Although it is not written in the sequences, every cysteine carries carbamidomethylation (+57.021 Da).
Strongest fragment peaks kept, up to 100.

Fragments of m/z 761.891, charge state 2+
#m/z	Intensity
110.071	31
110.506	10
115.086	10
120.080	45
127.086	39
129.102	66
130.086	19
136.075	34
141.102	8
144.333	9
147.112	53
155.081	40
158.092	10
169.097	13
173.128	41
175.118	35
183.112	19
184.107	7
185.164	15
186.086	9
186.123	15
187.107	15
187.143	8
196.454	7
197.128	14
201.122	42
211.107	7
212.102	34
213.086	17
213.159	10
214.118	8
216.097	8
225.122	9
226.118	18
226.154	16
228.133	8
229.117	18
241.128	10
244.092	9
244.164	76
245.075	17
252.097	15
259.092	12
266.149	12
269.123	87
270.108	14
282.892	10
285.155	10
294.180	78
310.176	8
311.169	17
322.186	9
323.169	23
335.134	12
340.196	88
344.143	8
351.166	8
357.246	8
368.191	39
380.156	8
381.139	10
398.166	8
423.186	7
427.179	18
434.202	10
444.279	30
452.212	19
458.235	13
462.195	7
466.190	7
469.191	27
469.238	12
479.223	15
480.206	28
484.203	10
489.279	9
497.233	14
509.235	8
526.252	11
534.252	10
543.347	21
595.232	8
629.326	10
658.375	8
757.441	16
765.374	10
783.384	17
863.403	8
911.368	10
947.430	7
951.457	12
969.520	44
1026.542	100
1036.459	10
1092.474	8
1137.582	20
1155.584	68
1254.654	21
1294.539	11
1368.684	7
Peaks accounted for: 147.112 [y1], 244.164 [y2], 357.246 [y3], 444.279 [y4], 543.347 [y5], 658.375 [y6], 757.441 [y7], 969.520 [y9], 1026.542 [y10], 1155.584 [y11], 1254.654 [y12], 1368.684 [y13], 155.081 [b2], 269.123 [b3], 368.191 [b4], 497.233 [b5], 129.102 [y1-H2O], 130.086 [y1-NH3], 226.154 [y2-H2O], 1137.582 [y11-H2O], 252.097 [b3-NH3], 351.166 [b4-NH3], 479.223 [b5-H2O], 480.206 [b5-NH3], 127.086 [a2], 241.128 [a3], 340.196 [a4], 469.238 [a5], 270.108 [internal GPD], 311.169 [internal PNV], 427.179 [internal PDVD], 526.252 [internal PDVDV]
Candidate: GPNVEGPDVDVSLPK, 99%
Modified residues: none
Chemical formula: C66H107N17O24
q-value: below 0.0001
Source protein: AHNAK nucleoprotein (AHNAK, A0A671VWS5)
Protein's organism: Sparus aurata

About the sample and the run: The sample was sourced from Sparus aurata. Sample details: material: skin mucus; treatment: repeated net-handling. The proteins were cleaved with trypsin. Data were collected on Q Exactive.